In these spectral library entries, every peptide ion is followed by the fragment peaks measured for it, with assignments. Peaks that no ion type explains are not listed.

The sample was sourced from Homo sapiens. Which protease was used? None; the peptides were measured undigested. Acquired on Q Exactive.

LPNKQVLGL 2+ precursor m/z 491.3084
(132.10) 191 [y1]
(171.11) 52 [y2-H2O]
(183.15) 61 [a2]
(189.12) 218 [y2]
(211.14) 48 [b2]
(386.24) 48 [y7(2+)]
(567.33) 89 [PNKQV internal]
(657.43) 55 [y6]
(680.41) 432 [b6]
(765.50) 174 [a7]
(771.47) 140 [y7]
(776.45) 107 [b7-NH3]
(793.49) 126 [b7]
(822.52) 86 [a8]
(850.52) 87 [b8]
(868.52) 1000 [y8]
(981.61) 98 [prec]
ID confidence: 99%

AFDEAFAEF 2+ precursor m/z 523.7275
(166.09) 1000 [y1]
(173.09) 83 [EA-CO internal]
(191.12) 288 [a2]
(201.09) 260 [EA internal]
(219.11) 216 [b2]
(245.08) 120 [DE internal]
(263.10) 73 [FD internal]
(277.12) 464 [y2-H2O]
(290.15) 91 [AFA internal]
(316.11) 400 [DEA internal]
(334.14) 115 [b3]
(348.16) 141 [y3-H2O]
(419.19) 68 [EAFA internal]
(435.18) 50 [a4]
(445.17) 74 [b4-H2O]
(463.18) 222 [b4]
(516.21) 99 [b5-H2O]
(534.22) 261 [b5]
(681.29) 127 [b6]
ID confidence: 99%